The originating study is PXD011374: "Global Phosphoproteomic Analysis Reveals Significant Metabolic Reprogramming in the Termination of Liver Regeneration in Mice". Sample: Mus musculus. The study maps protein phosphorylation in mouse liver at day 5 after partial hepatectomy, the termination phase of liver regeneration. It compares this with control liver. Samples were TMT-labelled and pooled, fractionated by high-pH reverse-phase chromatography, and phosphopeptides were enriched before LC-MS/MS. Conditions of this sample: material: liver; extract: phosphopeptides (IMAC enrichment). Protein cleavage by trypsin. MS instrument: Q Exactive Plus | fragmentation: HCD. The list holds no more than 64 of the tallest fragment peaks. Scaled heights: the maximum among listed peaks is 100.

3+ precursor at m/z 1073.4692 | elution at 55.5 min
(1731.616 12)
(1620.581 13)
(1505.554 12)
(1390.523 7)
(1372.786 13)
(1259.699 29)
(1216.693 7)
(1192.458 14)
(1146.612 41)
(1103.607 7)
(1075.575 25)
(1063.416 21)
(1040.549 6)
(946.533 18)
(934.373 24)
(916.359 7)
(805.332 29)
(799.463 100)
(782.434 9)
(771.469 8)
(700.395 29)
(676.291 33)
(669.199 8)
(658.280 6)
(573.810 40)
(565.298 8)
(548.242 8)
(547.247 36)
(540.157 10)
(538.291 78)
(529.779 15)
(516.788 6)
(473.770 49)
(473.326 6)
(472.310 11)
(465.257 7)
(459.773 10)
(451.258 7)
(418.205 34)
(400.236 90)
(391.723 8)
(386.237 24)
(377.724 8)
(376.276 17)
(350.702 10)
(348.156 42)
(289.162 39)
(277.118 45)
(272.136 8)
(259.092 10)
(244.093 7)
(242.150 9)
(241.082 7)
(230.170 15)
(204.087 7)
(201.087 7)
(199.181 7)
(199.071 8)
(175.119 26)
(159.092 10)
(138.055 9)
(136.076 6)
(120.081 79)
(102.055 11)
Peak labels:
  538.291 b(3)
  289.162 y(2)
  547.247 y(4)
  418.205 y(3)
  676.291 y(5)
  805.332 y(6)
  175.119 y(1)
  934.373 y(7)
  1063.416 y(8)
  230.170 intact tag
  1192.458 y(9)
  102.055 imm E
  159.092 imm W
  272.136 y(2)-NH3
  916.359 y(7)-H2O
  658.280 y(5)-H2O
First choice: (tmt)-HNGPHT(ph)PWAPRAHEEEEEEEEENR [highly likely]
Elemental formula: C129[13C]4H194N40[15N]O51P; Matched intensity: 30%; Cleavages seen: 10 of 23; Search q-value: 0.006; Protein: Protein scribble homolog (Scrib, Q80U72); Protein positions: 643-666; Protein's organism: Mus musculus; Precursor neutral mass: 3217.386 Da; Termini: one end was not made by the enzyme